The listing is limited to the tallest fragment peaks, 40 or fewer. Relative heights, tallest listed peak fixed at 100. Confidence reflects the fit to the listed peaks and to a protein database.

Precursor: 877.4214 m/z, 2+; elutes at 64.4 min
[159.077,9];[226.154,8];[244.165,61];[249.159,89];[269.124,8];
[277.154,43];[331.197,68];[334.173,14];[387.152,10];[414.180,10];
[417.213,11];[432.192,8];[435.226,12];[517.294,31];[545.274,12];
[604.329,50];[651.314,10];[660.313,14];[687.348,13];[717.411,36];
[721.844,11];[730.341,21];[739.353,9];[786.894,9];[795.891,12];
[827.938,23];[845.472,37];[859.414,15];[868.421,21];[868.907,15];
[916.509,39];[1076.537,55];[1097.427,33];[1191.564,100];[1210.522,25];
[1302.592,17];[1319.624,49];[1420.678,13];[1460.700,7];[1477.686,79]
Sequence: YLGTQDC(cam)AQLSSVSPK
Conf.: 99%
Elemental formula: C74H120N20O27S; Calculated monoisotopic mass: 1752.8352 Da; Mass error: -4.0 ppm; Bonds covered: 13 of 15; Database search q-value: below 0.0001; Protein's organism: Cricetulus griseus
Peak labels: y2 244.165, y3 331.197, y5 517.294, y6 604.329, y7 717.411, y8 845.472, y9 916.509, y10 1076.537, y11 1191.564, y12 1319.624, y12 2+ 660.313, y13 1420.678, y14 1477.686, y14 2+ 739.353, y15 2+ 795.891, b2 277.154, b3 334.173, b4 435.226, y2-H2O 226.154, y12-NH3 1302.592, y12-H2O 2+ 651.314, y14-H2O 2+ 730.341, y15-H2O 2+ 786.894, b4-H2O 417.213, b5-H2O 545.274, a2 249.159, parent-H2O 2+ 868.421, parent-NH3 2+ 868.907, internal GT 159.077

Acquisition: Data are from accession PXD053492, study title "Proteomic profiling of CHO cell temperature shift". The biological material was derived from Cricetulus griseus. Sample conditions: strain: CHO-K1 (monoclonal antibody producing); material: cells; medium: SFM-II; treatment: temperature shift to 31 °C. The proteins underwent trypsin digestion. The mass spectrometer used was Orbitrap Eclipse, with HCD as the fragmentation method.